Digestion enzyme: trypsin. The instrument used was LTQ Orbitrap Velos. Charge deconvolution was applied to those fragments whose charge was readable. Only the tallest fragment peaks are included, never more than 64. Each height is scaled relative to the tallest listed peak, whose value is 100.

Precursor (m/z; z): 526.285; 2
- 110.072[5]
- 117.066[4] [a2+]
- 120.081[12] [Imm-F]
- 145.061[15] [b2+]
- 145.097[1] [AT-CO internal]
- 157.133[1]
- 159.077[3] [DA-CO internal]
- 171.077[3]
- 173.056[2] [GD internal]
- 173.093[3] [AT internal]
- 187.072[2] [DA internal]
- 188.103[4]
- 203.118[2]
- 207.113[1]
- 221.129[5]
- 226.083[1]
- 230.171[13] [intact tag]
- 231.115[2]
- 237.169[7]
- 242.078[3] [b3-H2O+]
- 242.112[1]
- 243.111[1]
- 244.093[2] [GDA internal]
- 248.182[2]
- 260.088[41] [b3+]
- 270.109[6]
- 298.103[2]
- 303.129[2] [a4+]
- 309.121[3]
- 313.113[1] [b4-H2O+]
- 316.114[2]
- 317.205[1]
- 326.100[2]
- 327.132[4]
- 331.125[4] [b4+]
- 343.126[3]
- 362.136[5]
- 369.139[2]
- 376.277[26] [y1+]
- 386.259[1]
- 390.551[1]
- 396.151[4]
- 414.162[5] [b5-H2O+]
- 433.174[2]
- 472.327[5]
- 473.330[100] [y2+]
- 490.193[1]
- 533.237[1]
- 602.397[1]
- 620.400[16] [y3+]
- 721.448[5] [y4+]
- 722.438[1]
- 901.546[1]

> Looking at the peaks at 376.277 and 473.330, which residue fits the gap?
Gap of 97.053 observed, consistent with residue mass 97.053 for proline (P).

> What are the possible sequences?
SGDATFPK[TMT6plex] 0.99

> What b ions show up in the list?
b2, b3 and b4.